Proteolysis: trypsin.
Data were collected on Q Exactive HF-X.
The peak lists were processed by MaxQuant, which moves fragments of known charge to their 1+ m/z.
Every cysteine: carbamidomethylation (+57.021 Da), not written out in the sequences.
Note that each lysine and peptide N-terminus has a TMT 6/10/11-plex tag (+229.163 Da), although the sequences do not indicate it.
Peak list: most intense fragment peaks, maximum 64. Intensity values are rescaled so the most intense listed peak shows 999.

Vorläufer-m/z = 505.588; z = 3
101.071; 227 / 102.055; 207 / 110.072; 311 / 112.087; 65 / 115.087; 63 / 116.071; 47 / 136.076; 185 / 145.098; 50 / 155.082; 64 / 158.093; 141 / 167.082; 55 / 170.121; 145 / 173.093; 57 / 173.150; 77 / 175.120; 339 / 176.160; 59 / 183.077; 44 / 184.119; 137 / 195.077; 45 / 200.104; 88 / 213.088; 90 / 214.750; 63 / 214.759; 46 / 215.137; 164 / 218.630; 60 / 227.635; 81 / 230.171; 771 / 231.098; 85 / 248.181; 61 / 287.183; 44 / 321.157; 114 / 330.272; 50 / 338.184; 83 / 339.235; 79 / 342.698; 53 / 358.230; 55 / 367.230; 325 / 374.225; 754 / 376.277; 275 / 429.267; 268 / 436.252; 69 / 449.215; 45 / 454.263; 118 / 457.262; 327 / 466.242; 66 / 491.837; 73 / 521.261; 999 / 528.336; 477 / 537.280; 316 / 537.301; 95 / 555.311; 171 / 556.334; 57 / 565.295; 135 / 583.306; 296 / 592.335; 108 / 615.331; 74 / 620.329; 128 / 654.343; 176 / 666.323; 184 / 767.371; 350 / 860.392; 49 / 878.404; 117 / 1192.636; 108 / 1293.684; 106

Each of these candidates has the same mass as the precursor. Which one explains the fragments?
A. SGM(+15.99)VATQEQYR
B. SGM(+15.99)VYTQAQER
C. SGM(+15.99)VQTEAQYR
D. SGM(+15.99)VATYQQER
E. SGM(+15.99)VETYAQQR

C, i.e. SGM(+15.99)VQTEAQYR.

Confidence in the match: 0.99
Peaks accounted for: 175.120 y(1), 338.184 y(2), 466.242 y(3), 537.280 y(4), 666.323 y(5), 767.371 y(6), 374.225 b(2), 521.261 b(3), 620.329 b(4), 158.093 y(1)-NH3, 321.157 y(2)-NH3, 449.215 y(3)-NH3, 878.404 y(7)-NH3, 457.262 b(3)-CH4SO, 556.334 b(4)-CH4SO, 592.335 a(4), 101.071 immonium Q, 102.055 immonium E, 112.087 immonium R-NH3, 136.076 immonium Y, 230.171 whole tag